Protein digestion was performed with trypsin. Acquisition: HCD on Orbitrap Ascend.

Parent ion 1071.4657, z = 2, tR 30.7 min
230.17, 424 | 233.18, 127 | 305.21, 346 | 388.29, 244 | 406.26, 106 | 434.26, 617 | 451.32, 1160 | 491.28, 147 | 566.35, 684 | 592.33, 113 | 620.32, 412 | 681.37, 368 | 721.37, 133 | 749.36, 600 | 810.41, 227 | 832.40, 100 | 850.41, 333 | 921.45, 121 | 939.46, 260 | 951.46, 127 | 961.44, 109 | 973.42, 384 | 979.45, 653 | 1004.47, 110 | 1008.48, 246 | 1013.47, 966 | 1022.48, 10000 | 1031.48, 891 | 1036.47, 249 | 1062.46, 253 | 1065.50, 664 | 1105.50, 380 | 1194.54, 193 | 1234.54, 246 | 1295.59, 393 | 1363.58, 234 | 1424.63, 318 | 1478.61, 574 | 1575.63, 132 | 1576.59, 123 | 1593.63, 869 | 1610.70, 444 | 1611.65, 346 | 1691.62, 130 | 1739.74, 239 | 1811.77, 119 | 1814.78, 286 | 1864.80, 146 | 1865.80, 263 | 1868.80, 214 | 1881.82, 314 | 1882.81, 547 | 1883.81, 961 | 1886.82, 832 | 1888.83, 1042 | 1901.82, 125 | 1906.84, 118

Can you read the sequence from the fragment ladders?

Since the precursor at m/z 1071.4657 has charge 2+, its neutral mass is 2140.917 Da.

Take water plus a proton (19.018) as the start and read the y series from the C-terminus:
y1 451.32: +432.30 = K(+304.21)
y2 566.35: +115.03 = D
y3 681.37: +115.02 = D
y4 810.41: +129.04 = E
y5 939.46: +129.05 = E
End of the y ladder to MH+: 1202.46 = a gap, left open

b-ion ladder, read starting at the N-terminus, from a single proton (1.007):
b1 434.26: +433.25 = E with the terminal +304.21
b2 491.28: +57.02 = G
b3 620.32: +129.04 = E
b4 749.36: +129.04 = E
b5 850.41: +101.05 = T
b6 979.45: +129.04 = E
b7 1036.47: +57.02 = G
b ion 1576.59: +540.12 = a gap, left open
b ion 1691.62: +115.03 = D
Going from the last b ion to the whole peptide (MH+ minus water): 432.29 = K(+304.21)

From b 1036.47, y 939.46 and the neutral mass: 167.00 = S(+79.97)

[TMTpro]-EGEETEGS[Phospho]EEDDK[TMTpro] is the matched peptide, and its calculated mass is 2140.918 Da.

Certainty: 99%
Peak labels: 1022.48: precursor-H3PO4++ | 451.32: y(1) | 1593.63: b(12)-H3PO4 | 566.35: y(2) | 1065.50: y(7)-H3PO4 | 979.45: b(6) | 434.26: b(1) | 749.36: b(4) | 1478.61: b(11)-H3PO4 | 1610.70: y(12)-H3PO4 | 620.32: b(3) | 1295.59: y(9)-H3PO4 | 1105.50: b(8)-H3PO4 | 681.37: y(3) | 305.21: cleaved tag | 850.41: b(5) | 1424.63: y(10)-H3PO4 | 939.46: y(5) | 1062.46: precursor-H2O++ | 1036.47: b(7) | 1008.48: y(6)-H3PO4 | 1234.54: b(9)-H3PO4 | 1363.58: b(10)-H3PO4 | 810.41: y(4) | 1194.54: y(8)-H3PO4 | 491.28: b(2) | 721.37: a(4) | 1691.62: b(12) | 951.46: a(6) | 1576.59: b(11) | 921.45: y(5)-H2O | 592.33: a(3) | 961.44: b(6)-H2O | 406.26: a(1) | 832.40: b(5)-H2O